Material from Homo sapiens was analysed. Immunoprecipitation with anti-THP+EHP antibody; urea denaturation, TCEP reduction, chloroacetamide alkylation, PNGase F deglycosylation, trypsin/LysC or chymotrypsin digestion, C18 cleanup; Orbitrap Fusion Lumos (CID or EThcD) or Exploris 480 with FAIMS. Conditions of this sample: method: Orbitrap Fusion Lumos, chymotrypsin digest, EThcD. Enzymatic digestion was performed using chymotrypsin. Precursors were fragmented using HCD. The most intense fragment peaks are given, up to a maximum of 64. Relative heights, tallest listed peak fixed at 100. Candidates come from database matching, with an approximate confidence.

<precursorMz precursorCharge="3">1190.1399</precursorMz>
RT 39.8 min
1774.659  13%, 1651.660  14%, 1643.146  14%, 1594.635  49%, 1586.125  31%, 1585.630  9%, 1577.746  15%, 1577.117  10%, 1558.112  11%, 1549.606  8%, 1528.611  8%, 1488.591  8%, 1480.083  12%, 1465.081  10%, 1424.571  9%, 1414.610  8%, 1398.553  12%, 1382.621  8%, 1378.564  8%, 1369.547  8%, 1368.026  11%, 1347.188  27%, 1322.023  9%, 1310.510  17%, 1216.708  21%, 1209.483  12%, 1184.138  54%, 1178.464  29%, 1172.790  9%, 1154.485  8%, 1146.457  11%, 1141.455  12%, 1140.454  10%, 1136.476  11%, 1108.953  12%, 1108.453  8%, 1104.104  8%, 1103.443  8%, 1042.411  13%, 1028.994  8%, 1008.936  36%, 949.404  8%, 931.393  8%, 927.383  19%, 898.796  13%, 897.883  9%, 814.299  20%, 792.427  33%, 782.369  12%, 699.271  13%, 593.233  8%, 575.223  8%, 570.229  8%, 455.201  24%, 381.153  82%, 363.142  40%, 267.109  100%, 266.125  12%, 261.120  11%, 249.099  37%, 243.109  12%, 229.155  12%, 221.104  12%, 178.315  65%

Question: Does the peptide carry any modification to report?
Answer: Yes, as follows: carbamidomethylation on C18.

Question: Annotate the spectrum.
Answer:
y2	261.120
y4	455.201
y5	570.229
y6	699.271
y7	814.299
y8	927.383
y9	1042.411
y12	1398.553
y15	1774.659
y19^2+	1108.453
y21^2+	1209.483
y23^2+	1310.510
y24^2+	1368.026
y25^2+	1424.571
y26^2+	1488.591
y28^2+	1594.635
y29^2+	1651.660
b2	267.109
b3	381.153
b5	593.233
b8	949.404
b16^2+	897.883
b28^2+	1586.125
y2-H2O	243.109
y26-NH3^2+	1480.083
y28-H2O^2+	1585.630
y29-NH3^2+	1643.146
b2-H2O	249.099
b3-H2O	363.142
b5-H2O	575.223
b8-H2O	931.393
b24-NH3^2+	1369.547
b28-H2O^2+	1577.117
p-H2O^3+	1184.138
internal HQ	266.125
y19^2+ iso1	1108.953

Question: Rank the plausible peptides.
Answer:
1. EHNPDQLDSDSDRIGDTC(cam)DNNQDIDEDGHQN, probability 0.99

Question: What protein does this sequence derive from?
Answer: Thrombospondin-1 (THBS1, P07996), residues 839 to 869.

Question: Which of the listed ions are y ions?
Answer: y2, y4, y5, y6, y7, y8, y9, y12, y15, y19, y21, y23, y24, y25, y26, y28 and y29.